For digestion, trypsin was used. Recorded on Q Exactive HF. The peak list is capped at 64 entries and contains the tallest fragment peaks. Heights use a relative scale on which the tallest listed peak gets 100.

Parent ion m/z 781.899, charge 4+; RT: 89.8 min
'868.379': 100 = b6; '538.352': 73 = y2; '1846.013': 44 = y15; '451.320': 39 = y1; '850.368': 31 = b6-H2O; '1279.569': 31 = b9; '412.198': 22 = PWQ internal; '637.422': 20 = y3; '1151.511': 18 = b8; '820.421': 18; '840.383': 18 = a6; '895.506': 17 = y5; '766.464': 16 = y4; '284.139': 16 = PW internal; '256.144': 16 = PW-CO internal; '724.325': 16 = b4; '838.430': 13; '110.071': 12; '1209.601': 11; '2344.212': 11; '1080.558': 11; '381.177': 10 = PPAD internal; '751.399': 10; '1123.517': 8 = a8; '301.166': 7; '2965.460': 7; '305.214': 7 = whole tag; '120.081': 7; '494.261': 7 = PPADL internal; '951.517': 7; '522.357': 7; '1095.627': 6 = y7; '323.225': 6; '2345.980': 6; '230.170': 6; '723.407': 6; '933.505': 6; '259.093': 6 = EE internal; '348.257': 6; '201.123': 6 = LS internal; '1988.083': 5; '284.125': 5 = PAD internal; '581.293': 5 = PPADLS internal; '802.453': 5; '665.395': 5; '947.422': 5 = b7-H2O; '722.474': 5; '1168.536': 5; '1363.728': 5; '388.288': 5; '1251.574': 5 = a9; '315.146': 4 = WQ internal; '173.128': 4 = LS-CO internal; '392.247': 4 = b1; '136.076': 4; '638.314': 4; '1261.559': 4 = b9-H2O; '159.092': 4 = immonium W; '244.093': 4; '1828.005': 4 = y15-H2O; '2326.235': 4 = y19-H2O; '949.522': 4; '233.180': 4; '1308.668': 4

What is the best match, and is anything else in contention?
(+304.21)-SC(+57.02)GDGSPWQPPADLSGLSIEEVSK(+304.21) (prob. 99%)